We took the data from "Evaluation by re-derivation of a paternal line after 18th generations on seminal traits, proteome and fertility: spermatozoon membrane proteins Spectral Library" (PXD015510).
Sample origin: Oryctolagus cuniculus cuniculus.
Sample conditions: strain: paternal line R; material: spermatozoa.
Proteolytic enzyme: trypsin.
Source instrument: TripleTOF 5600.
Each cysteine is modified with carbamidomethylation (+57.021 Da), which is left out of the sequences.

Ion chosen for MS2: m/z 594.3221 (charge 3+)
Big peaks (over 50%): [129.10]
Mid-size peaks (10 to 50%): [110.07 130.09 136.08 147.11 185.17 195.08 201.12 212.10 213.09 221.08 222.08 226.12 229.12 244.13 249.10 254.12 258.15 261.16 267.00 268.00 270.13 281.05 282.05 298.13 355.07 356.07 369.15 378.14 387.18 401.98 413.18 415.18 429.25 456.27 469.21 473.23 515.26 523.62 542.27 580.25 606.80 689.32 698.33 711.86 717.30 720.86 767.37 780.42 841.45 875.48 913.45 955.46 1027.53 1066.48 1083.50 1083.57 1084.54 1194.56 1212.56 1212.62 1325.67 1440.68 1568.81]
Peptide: VLKDLEGLSQRHEEK (99%)
Modified residues: none
Backbone bonds with an ion: 9 of 14
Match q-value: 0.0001
Protein match: Myosin-9 (MYH9, G1SL68)
Protein positions: 1390-1404
Species: Oryctolagus cuniculus
Order not fixed by the main ion series: G7-L8, S9-R11, H12-E14
What each peak is:
immonium H	110.07
y_1-H2O+	129.10
y_1-NH3+	130.09
y_1+	147.11
y_2-H2O+	258.15
y_3-H2O+	387.18
int DLEG	415.18
y_4+	542.27
y_10++	606.80
y_12-H2O++	711.86
y_12++	720.86
y_14++	841.45
y_7+	913.45
y_9+	1083.57
y_10-H2O+	1194.56
y_11+	1325.67
y_12+	1440.68
y_13+	1568.81